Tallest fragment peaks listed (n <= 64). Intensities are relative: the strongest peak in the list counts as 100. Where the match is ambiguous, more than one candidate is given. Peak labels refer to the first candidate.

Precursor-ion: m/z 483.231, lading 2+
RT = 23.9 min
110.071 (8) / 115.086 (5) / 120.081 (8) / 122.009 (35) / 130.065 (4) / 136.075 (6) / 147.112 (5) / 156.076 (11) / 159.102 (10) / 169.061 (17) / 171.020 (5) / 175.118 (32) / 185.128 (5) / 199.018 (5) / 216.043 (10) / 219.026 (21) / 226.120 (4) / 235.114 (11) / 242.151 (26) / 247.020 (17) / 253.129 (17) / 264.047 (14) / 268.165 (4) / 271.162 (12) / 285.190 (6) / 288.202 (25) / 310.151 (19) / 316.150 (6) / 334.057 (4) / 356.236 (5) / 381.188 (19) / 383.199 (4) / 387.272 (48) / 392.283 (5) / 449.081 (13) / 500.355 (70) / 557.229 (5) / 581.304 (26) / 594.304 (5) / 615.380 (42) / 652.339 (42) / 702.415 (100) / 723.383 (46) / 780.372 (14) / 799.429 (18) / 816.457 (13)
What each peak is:
702.415: y6
500.355: y4
387.272: y3
615.380: y5
122.009: a1
175.118: y1
288.202: y2
799.429: y7-17
247.020: b2-17
264.047: b2
816.457: y7
449.081: b4-17
316.150: internal SDL
Ranking:
* C(mmts)NSDLVIR | 99%
PTMs: methylthio (MMTS) blocking on C1 | Share of listed intensity explained: 52% | Cleavages seen: 7 of 7 | Specificity: one end was not made by the enzyme

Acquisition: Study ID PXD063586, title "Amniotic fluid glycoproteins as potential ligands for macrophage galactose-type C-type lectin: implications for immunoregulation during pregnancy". The sample under study is from Homo sapiens. Sample details: material: amniotic fluid. Protein cleavage by trypsin. Mass spectrometer: Orbitrap Exploris 480.